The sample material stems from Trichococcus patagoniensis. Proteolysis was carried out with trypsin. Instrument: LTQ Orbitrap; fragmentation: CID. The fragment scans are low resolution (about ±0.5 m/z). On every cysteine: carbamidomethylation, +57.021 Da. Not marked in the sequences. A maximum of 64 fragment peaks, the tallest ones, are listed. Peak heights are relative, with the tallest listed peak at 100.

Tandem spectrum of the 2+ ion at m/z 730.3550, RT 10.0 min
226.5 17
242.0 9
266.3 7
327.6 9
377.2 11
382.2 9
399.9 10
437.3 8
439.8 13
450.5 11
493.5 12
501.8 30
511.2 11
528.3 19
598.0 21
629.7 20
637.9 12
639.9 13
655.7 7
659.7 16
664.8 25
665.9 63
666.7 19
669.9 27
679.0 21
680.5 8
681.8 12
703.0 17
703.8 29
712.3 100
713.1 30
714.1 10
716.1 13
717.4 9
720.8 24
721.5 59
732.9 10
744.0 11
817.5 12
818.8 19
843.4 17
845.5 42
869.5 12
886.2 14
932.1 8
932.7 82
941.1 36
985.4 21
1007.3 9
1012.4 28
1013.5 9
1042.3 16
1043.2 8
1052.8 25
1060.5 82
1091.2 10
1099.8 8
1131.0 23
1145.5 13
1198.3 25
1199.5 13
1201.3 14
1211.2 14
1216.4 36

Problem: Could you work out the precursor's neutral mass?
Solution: 1458.695 Da, where the mass equals 2 times (m/z − 1.00728).

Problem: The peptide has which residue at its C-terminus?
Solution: K, that is, lysine.

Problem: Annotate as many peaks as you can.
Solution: 845.5 (y8), 932.7 (y9 +S), 1060.5 (y10 +Q), 528.3 (b6), 1145.5 (b12), 1216.4 (b13 +A), 382.2 (b5-H2O), 511.2 (b6-NH3), 1199.5 (b13-NH3), 721.5 (parent-H2O^2+)

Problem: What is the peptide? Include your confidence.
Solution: LAGSAQSTNEADAPK (99%)

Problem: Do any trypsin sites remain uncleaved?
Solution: Missed sites: 0.